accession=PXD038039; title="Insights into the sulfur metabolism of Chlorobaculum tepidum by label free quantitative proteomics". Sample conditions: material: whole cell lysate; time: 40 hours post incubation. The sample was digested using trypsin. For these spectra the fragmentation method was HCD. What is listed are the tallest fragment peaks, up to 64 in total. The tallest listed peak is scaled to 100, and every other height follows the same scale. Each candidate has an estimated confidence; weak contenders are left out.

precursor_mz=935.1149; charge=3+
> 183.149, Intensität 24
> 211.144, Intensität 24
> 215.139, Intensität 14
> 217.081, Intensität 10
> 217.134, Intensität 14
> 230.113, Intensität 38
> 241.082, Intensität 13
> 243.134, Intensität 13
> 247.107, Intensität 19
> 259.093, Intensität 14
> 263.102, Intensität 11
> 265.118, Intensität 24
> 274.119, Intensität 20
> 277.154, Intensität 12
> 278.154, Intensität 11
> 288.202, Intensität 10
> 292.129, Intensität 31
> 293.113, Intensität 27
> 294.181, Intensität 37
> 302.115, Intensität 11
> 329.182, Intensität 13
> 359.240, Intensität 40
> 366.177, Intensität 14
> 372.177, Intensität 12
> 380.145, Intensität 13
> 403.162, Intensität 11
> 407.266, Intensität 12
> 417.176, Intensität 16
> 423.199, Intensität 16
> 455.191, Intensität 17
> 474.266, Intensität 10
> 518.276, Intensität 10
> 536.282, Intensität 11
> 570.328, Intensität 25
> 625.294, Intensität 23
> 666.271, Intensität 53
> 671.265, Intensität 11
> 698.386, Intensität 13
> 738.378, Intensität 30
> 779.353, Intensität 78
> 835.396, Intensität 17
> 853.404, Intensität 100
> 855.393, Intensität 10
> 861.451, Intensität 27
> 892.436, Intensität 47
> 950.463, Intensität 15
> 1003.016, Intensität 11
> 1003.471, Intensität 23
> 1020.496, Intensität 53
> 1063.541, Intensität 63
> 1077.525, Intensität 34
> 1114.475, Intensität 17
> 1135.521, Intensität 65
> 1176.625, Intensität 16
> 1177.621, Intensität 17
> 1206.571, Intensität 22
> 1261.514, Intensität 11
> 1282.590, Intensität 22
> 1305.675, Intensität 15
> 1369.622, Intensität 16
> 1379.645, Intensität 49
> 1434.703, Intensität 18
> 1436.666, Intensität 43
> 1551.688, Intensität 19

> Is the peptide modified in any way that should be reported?
No modifications to list.

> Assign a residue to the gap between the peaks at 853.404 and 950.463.
A residue mass of 97.053, that of proline (P), matches the observed gap of 97.059.

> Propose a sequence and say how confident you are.
TSELGHLDPLLEEYESEYQYLFK (prob. 99%)

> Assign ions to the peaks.
- 853.40: b8
- 1063.54: b10
- 294.18: y2
- 1077.53: y8
- 738.38: b7
- 861.45: y6
- 570.33: y4
- 625.29: b6
- 1206.57: y9
- 1434.70: b13
- 835.40: b8-H2O
- 1177.62: b11+i
- 455.19: internal YQY
- 1176.63: b11
- 1369.62: y10
- 423.20: internal GHLD
- 950.46: b9
- 1305.68: b12
- 366.18: internal HLD
- 380.15: internal YES
- 698.39: y5
- 407.27: y3
- 277.15: y2-NH3
- 372.18: internal LEE
Another precursor seems to contribute: TQVSFDAQAPLVGILM[Oxidation]GSDSDFDIMK, charge 3, m/z 934.45; its peaks: b2 230.11, y2 278.15, b3 329.18, y7 855.39, y10 1114.48, y11 1261.51